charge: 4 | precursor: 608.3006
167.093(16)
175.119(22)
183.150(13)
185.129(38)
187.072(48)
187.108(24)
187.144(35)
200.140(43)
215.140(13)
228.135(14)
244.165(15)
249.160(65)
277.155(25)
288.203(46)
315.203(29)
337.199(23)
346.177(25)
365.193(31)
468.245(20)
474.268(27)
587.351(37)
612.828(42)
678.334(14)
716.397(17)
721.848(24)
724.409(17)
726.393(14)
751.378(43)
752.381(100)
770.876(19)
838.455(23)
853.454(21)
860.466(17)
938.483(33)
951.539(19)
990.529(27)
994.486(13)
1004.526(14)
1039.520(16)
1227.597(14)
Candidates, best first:
#1 DAAGELEAHHADYVINHLGELR - very likely
Theoretical neutral mass: 2429.1724 Da
Bonds covered: 8 of 21
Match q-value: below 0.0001
Measured neutral mass: 2429.173 Da
Fragment annotation:
167.093(16) ?
175.119(22) y1
183.150(13) ?
185.129(38) ?
187.072(48) b2
187.108(24) ?
187.144(35) ?
200.140(43) ?
215.140(13) ?
228.135(14) ?
244.165(15) ?
249.160(65) ?
277.155(25) ?
288.203(46) y2
315.203(29) ?
337.199(23) ?
346.177(25) ?
365.193(31) INH internal
468.245(20) ?
474.268(27) y4
587.351(37) y5
612.828(42) ?
678.334(14) ?
716.397(17) ?
721.848(24) ?
724.409(17) y6
726.393(14) ?
751.378(43) ?
752.381(100) ?
770.876(19) ?
838.455(23) y7
853.454(21) ?
860.466(17) ?
938.483(33) ?
951.539(19) y8
990.529(27) ?
994.486(13) ?
1004.526(14) ?
1039.520(16) ?
1227.597(14) ?

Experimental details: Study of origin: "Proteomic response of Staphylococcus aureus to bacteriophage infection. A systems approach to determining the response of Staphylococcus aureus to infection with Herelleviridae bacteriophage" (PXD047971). The biological source of the sample is Staphylococcus aureus. Sample conditions: strain: SA191REV (sequence type 239); material: cells; medium: LB. Digestion of the proteins employed trypsin. Analysis was carried out on Q Exactive HF.